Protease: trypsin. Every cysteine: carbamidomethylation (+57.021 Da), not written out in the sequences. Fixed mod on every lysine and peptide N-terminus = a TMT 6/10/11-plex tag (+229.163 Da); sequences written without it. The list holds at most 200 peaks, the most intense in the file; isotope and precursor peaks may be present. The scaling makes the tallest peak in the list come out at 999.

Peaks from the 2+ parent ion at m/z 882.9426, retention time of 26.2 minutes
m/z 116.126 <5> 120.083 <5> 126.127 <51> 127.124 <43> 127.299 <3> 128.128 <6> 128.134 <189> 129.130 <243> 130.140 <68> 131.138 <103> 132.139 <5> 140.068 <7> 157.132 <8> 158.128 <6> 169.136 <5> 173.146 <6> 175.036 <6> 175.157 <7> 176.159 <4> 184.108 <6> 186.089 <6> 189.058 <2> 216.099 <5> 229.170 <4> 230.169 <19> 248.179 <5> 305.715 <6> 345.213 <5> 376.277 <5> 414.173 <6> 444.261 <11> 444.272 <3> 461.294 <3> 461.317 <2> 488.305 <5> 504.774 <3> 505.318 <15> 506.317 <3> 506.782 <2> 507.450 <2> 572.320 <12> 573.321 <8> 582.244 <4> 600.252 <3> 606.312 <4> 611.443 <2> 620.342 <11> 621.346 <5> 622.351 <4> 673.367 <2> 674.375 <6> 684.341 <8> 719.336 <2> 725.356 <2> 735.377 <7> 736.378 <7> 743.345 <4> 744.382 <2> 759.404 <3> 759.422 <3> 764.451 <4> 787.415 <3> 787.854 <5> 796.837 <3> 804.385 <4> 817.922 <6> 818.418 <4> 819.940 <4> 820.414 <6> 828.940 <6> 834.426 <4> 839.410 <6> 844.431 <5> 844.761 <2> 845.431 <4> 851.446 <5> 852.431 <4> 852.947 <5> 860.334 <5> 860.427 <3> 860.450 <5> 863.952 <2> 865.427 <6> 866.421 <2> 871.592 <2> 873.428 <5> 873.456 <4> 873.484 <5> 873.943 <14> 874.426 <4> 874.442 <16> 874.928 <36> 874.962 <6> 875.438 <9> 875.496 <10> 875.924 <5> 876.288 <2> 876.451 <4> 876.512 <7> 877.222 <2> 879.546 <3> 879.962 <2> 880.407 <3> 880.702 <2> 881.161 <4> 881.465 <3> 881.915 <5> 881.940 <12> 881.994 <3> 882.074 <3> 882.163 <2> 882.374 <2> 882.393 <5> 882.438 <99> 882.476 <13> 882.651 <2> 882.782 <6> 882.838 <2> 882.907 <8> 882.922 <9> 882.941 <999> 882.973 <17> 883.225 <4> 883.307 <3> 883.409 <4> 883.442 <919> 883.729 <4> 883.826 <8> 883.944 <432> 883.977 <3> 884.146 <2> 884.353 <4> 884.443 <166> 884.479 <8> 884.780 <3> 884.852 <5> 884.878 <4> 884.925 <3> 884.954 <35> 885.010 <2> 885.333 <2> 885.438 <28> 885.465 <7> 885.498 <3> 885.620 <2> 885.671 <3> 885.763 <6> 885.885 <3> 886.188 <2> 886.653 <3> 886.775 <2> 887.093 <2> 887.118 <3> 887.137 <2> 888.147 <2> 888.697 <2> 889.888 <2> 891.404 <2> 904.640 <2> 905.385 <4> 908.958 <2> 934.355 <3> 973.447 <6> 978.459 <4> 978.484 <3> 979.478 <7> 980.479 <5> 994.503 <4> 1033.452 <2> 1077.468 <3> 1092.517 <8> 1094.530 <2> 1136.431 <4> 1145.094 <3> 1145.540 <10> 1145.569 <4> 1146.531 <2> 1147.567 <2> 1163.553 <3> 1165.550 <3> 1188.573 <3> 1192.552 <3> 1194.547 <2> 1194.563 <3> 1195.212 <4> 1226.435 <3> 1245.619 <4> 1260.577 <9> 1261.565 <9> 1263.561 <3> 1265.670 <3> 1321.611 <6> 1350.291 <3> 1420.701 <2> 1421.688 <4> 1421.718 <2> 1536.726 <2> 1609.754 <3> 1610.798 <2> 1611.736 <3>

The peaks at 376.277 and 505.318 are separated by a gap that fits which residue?
Between the peaks lies a gap of 129.041, matching glutamate (E), for which the residue mass is 129.043.

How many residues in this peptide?
It contains 11 residues.

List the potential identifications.
* DVQTNGWDDEK 99%

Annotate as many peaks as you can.
- reporter ion, 126.127
- reporter ion, 127.124
- reporter ion, 128.128
- reporter ion, 128.134
- reporter ion, 129.130
- reporter ion, 130.140
- reporter ion, 131.138
- tag ion, 230.169
- y1, 376.277
- b2, 444.261
- y2, 505.318
- y2 M+1, 506.317
- b3, 572.320
- b3 M+1, 573.321
- y3, 620.342
- y3 M+1, 621.346
- y3 M+2, 622.351
- b4, 673.367
- y4, 735.377
- a5, 759.422
- b5, 787.415
- b6, 844.431
- b6 M+1, 845.431
- prec-H2O 2+, 873.943
- prec-H2O 2+ M+1, 874.442
- prec 2+, 882.941
- y6, 978.484
- y7, 1092.517
- b8, 1145.540
- b9, 1260.577
- y9, 1321.611
- y10, 1420.701

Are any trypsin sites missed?
No missed cleavages.

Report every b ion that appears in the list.
b2, b3, b4, b5, b6, b8 and b9.

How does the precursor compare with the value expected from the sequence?
Theory gives m/z 882.9439; the error is then -1.4 ppm.

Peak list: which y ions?
y1, y2, y3, y4, y6, y7, y9 and y10.